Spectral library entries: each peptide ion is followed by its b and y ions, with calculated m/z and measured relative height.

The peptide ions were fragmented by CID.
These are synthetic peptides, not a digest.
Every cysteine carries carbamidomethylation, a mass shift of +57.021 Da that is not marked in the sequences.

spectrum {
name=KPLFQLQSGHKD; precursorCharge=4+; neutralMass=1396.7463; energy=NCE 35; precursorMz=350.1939
|mz|height|annotation|
|:---|:---|:---|
|113.581|1|b2++|
|134.045|20|y1|
|170.123|1|b3++|
|200.103|4|y3++|
|224.442|6|y6+++|
|226.155|231|b2|
|228.614|8|y4++|
|243.657|36|b4++|
|262.136|40|y7+++|
|262.140|40|y2|
|272.130|21|y5++|
|304.823|66|y8+++|
|307.687|313|b5++|
|336.159|188|y6++|
|339.239|132|b3|
|353.845|11|y9+++|
|364.229|47|b6++|
|391.540|395|y10+++|
|392.701|999|y7++|
|399.199|4|y3|
|423.891|28|y11+++|
|428.258|22|b7++|
|456.220|4|y4|
|456.730|339|y8++|
|486.307|81|b4|
|500.285|93|b9++|
|530.265|13|y9++|
|543.252|13|y5|
|614.366|32|b5|
|635.333|1|y11++|
|671.311|1|y6|
|727.450|1|b6|
}

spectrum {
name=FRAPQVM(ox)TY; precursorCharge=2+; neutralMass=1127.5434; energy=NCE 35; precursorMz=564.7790
|mz|height|annotation|
|:---|:---|:---|
|182.081|158|y1|
|283.129|520|y2|
|304.177|341|b2|
|350.200|12|b6++|
|375.214|180|b3|
|423.718|196|b7++|
|430.164|396|y3|
|472.267|31|b4|
|474.242|999|b8++|
|491.245|10|y8++|
|529.233|182|y4|
|600.325|439|b5|
|657.291|17|y5|
|699.394|871|b6|
|754.344|170|y6|
|825.381|381|y7|
|846.429|905|b7|
|947.477|214|b8|
|981.482|4|y8|
}

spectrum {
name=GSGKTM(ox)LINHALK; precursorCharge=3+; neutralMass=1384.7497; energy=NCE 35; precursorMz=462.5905
|mz|height|annotation|
|:---|:---|:---|
|145.061|32|b2|
|147.113|53|y1|
|166.121|3|y3++|
|202.082|2|b3|
|216.116|3|b5++|
|234.650|14|y4++|
|260.197|40|y2|
|289.634|35|b6++|
|291.672|40|y5++|
|330.177|16|b4|
|331.234|62|y3|
|346.176|73|b7++|
|348.214|72|y6++|
|402.718|42|b8++|
|404.756|30|y7++|
|431.225|29|b5|
|459.739|1|b9++|
|468.293|51|y4|
|478.273|14|y8++|
|528.269|153|b10++|
|528.797|153|y9++|
|563.787|122|b11++|
|578.260|96|b6|
|582.336|546|y5|
|592.845|52|y10++|
|620.329|336|b12++|
|621.355|999|y11++|
|664.871|26|y12++|
|691.344|278|b7|
|695.420|134|y6|
|804.428|19|b8|
|808.504|40|y7|
|918.471|11|b9|
|955.539|3|y8|
|1055.530|1|b10|
|1056.587|4|y9|
}

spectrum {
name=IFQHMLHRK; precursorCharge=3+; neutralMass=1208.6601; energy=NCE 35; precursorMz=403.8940
|mz|height|annotation|
|:---|:---|:---|
|147.113|4|y1|
|152.111|4|y2++|
|220.640|10|y3++|
|261.160|95|b2|
|263.642|3|b4++|
|277.182|15|y4++|
|303.214|9|y2|
|329.163|23|b5++|
|342.702|51|y5++|
|385.705|36|b6++|
|389.218|41|b3|
|411.232|71|y6++|
|440.273|41|y3|
|454.234|8|b7++|
|475.261|607|y7++|
|526.277|28|b4|
|532.285|18|b8++|
|548.795|999|y8++|
|553.357|36|y4|
|657.318|11|b5|
|684.397|13|y5|
|770.402|2|b6|
|821.456|6|y6|
|949.515|1|y7|
}

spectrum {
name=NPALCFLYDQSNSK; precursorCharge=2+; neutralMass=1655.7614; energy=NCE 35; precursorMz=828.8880
|mz|height|annotation|
|:---|:---|:---|
|234.145|28|y2|
|283.140|157|b3|
|348.188|122|y3|
|396.224|293|b4|
|421.188|35|y7++|
|435.220|184|y4|
|477.730|77|y8++|
|551.264|26|y9++|
|556.255|114|b5|
|563.278|323|y5|
|631.280|108|y10++|
|678.305|925|y6|
|687.822|183|y11++|
|703.323|231|b6|
|723.340|128|y12++|
|771.867|999|y13++|
|816.407|543|b7|
|841.369|960|y7|
|954.453|458|y8|
|979.471|614|b8|
|1094.498|222|b9|
|1101.521|597|y9|
|1222.556|176|b10|
|1261.552|986|y10|
|1309.588|230|b11|
|1374.636|378|y11|
|1423.631|110|b12|
|1445.673|51|y12|
|1510.663|200|b13|
|1542.726|12|y13|
}

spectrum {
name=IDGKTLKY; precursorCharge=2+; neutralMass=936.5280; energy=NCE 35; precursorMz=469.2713
|mz|height|annotation|
|:---|:---|:---|
|182.081|255|y1|
|229.118|342|b2|
|258.145|2|b5++|
|286.140|16|b3|
|310.176|119|y2|
|326.705|8|y5++|
|355.216|999|y6++|
|378.734|310|b7++|
|412.729|391|y7++|
|414.235|47|b4|
|423.260|47|y3|
|515.282|76|b5|
|524.308|191|y4|
|628.366|211|b6|
|652.403|32|y5|
|709.424|717|y6|
|756.461|284|b7|
|824.451|340|y7|
}

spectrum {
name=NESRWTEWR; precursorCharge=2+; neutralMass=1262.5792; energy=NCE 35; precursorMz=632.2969
|mz|height|annotation|
|:---|:---|:---|
|244.093|20|b2|
|244.117|20|b4++|
|296.148|3|y4++|
|331.125|3|b3|
|337.156|1|b5++|
|361.198|973|y2|
|389.188|4|y5++|
|452.201|5|b7++|
|467.238|8|y6++|
|487.226|49|b4|
|490.241|28|y3|
|510.754|999|y7++|
|575.275|17|y8++|
|591.289|50|y4|
|673.305|13|b5|
|774.353|43|b6|
|777.368|121|y5|
|903.396|987|b7|
|933.469|1|y6|
|1020.501|3|y7|
|1089.475|82|b8|
}

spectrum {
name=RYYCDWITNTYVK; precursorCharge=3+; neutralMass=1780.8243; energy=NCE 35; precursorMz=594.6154
|mz|height|annotation|
|:---|:---|:---|
|205.126|4|y3++|
|242.121|25|b3++|
|246.181|26|y2|
|320.172|10|b2|
|322.136|7|b4++|
|363.195|91|y6++|
|409.245|38|y3|
|419.737|126|y7++|
|472.690|460|b6++|
|483.235|73|b3|
|510.292|86|y4|
|512.777|93|y8++|
|529.232|804|b7++|
|570.290|126|y9++|
|579.755|259|b8++|
|624.335|139|y5|
|636.777|12|b9++|
|643.266|37|b4|
|650.306|15|y10++|
|687.301|63|b10++|
|725.383|999|y6|
|758.293|156|b5|
|768.832|37|b11++|
|813.369|21|y12++|
|818.367|311|b12++|
|838.467|310|y7|
|944.372|440|b6|
|1024.546|24|y8|
|1057.456|60|b7|
|1139.573|2|y9|
|1158.504|2|b8|
|1373.594|1|b10|
|1536.658|1|b11|
}

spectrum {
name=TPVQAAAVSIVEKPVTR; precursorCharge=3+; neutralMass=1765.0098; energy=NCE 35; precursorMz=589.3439
|mz|height|annotation|
|:---|:---|:---|
|175.119|4|y1|
|188.121|1|y3++|
|199.108|34|b2|
|276.167|6|y2|
|298.176|69|b3|
|300.695|30|y5++|
|365.216|12|y6++|
|375.235|3|y3|
|414.751|43|y7++|
|426.235|76|b4|
|471.293|52|y8++|
|472.288|259|y4|
|497.272|53|b5|
|514.809|97|y9++|
|564.343|83|y10++|
|568.309|19|b6|
|600.383|244|y5|
|635.380|417|y12++|
|639.346|23|b7|
|670.898|920|y13++|
|696.398|2|b14++|
|729.425|183|y6|
|734.928|999|y14++|
|738.414|36|b8|
|745.932|3|b15++|
|784.462|674|y15++|
|796.456|4|b16++|
|825.446|24|b9|
|828.494|135|y7|
|832.988|36|y16++|
|938.531|21|b10|
|941.578|20|y8|
|1028.610|52|y9|
|1037.599|10|b11|
|1127.678|12|y10|
|1166.642|14|b12|
|1198.715|7|y11|
|1269.753|1|y12|
|1294.737|4|b13|
|1340.790|4|y13|
}

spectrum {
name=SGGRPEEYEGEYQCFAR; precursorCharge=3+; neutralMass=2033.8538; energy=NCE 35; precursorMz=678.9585
|mz|height|annotation|
|:---|:---|:---|
|197.116|5|y3++|
|228.122|9|b5++|
|246.156|173|y2|
|277.131|44|y4++|
|341.160|34|y5++|
|357.164|22|b7++|
|358.183|59|b4|
|393.224|331|y3|
|422.692|185|y6++|
|438.696|73|b8++|
|455.236|5|b5|
|487.213|56|y7++|
|503.217|548|b9++|
|515.724|326|y8++|
|531.728|112|b10++|
|553.255|861|y4|
|580.245|165|y9++|
|584.279|74|b6|
|596.249|949|b11++|
|661.777|255|y10++|
|681.314|2|y5|
|713.321|151|b7|
|726.298|15|y11++|
|741.810|999|b13++|
|821.826|690|b14++|
|839.346|75|y13++|
|844.377|571|y6|
|876.385|187|b8|
|895.360|738|b15++|
|930.878|553|b16++|
|945.907|32|y15++|
|973.420|83|y7|
|974.418|42|y16++|
|1005.427|338|b9|
|1030.441|270|y8|
|1062.449|71|b10|
|1159.484|33|y9|
|1191.491|171|b11|
|1322.547|4|y10|
|1354.555|31|b12|
|1482.613|20|b13|
}

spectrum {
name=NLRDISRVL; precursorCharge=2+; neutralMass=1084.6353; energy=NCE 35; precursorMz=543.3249
|mz|height|annotation|
|:---|:---|:---|
|228.134|73|b2|
|231.170|54|y2|
|237.655|10|y4++|
|350.193|57|b6++|
|384.235|212|b3|
|387.271|95|y3|
|428.243|999|b7++|
|429.761|318|y7++|
|474.303|175|y4|
|499.262|825|b4|
|587.388|721|y5|
|612.346|95|b5|
|699.378|111|b6|
|702.414|400|y6|
|855.480|2|b7|
|858.516|25|y7|
|954.548|100|b8|
|971.600|17|y8|
}

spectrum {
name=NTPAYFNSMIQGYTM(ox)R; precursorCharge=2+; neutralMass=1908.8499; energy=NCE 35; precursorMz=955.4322
|mz|height|annotation|
|:---|:---|:---|
|322.154|19|y2|
|384.188|14|b4|
|423.202|344|y3|
|508.239|6|y8++|
|547.251|90|b5|
|586.265|151|y4|
|643.287|999|y5|
|682.310|15|y11++|
|694.320|63|b6|
|763.842|72|y12++|
|771.345|861|y6|
|799.361|43|y13++|
|808.362|108|b7|
|884.429|512|y7|
|895.394|67|b8|
|898.411|141|y15++|
|1015.470|211|y8|
|1026.435|159|b9|
|1102.502|379|y9|
|1139.519|265|b10|
|1216.545|395|y10|
|1267.578|456|b11|
|1324.599|70|b12|
|1363.613|547|y11|
|1487.662|210|b13|
|1526.677|243|y12|
|1588.710|33|b14|
|1694.766|110|y14|
|1735.745|15|b15|
}

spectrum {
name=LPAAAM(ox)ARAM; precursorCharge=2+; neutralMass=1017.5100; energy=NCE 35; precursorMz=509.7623
|mz|height|annotation|
|:---|:---|:---|
|150.058|4|y1|
|211.144|56|b2|
|221.095|10|y2|
|282.181|46|b3|
|298.138|4|y5++|
|333.657|19|y6++|
|353.218|53|b4|
|369.175|8|y7++|
|377.197|30|y3|
|399.718|56|b8++|
|404.694|39|y8++|
|424.255|47|b5|
|435.237|82|b9++|
|448.234|64|y4|
|453.220|999|y9++|
|571.291|22|b6|
|595.269|88|y5|
|642.328|13|b7|
|666.306|172|y6|
|737.343|137|y7|
|798.429|18|b8|
|808.380|214|y8|
|869.466|11|b9|
|905.433|32|y9|
}